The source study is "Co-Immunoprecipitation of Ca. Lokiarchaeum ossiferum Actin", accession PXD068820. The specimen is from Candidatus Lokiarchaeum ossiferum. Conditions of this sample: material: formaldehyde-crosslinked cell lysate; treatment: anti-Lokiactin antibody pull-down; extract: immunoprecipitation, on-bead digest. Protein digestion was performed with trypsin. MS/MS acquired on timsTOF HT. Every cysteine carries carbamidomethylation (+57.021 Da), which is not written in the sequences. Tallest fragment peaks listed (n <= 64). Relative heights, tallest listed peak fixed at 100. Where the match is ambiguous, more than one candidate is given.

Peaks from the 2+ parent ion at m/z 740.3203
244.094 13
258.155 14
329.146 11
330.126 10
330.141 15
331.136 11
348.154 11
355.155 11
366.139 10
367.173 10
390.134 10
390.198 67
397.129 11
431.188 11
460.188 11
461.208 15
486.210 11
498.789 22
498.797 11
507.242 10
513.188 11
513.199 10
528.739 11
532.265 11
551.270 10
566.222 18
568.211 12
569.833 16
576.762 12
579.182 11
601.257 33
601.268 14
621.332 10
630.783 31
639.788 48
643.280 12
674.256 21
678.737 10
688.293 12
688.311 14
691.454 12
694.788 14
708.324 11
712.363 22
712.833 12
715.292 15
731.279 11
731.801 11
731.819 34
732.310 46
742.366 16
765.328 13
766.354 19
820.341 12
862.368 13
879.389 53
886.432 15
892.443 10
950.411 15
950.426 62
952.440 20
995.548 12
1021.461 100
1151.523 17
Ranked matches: {"SNQEAANM[Oxidation]EVDQK": 0.99}
Chemical formula: C57H94N18O26S
Calculated mass: 1478.6307 Da
Share of listed intensity explained: 43%
Backbone bonds with an ion: 6 of 12
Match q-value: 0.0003
Protein: Replication factor A (NEF87_002666, A0ABY6HUW6)
Position in protein: 55-67
Taxon: Candidatus Lokiarchaeum
Measured neutral mass: 1478.626 Da
Residues whose order the peaks leave open: S1-N2, N7-V10, D11-K13
Assignments:
244.094 13 internal-DQ
258.155 14 unknown
329.146 11 internal-QEA
330.126 10 unknown
330.141 15 b3
331.136 11 unknown
348.154 11 unknown
355.155 11 unknown
366.139 10 unknown
367.173 10 unknown
390.134 10 unknown
390.198 67 y3
397.129 11 unknown
431.188 11 y7-H2O^2
460.188 11 unknown
461.208 15 unknown
486.210 11 unknown
498.789 22 unknown
498.797 11 unknown
507.242 10 unknown
513.188 11 unknown
513.199 10 b5-NH3
528.739 11 unknown
532.265 11 unknown
551.270 10 unknown
566.222 18 unknown
568.211 12 unknown
569.833 16 unknown
576.762 12 unknown
579.182 11 unknown
601.257 33 b6
601.268 14 unknown
621.332 10 unknown
630.783 31 y11-H2O^2
639.788 48 y11^2
643.280 12 unknown
674.256 21 unknown
678.737 10 unknown
688.293 12 y12-NH3^2
688.311 14 unknown
691.454 12 unknown
694.788 14 unknown
708.324 11 p-CH4SO^2
712.363 22 unknown
712.833 12 unknown
715.292 15 unknown
731.279 11 unknown
731.801 11 unknown
731.819 34 unknown
732.310 46 unknown
742.366 16 unknown
765.328 13 unknown
766.354 19 unknown
820.341 12 unknown
862.368 13 y7-NH3
879.389 53 y7
886.432 15 y8-CH4SO
892.443 10 unknown
950.411 15 unknown
950.426 62 y8
952.440 20 unknown
995.548 12 unknown
1021.461 100 y9
1151.523 17 unknown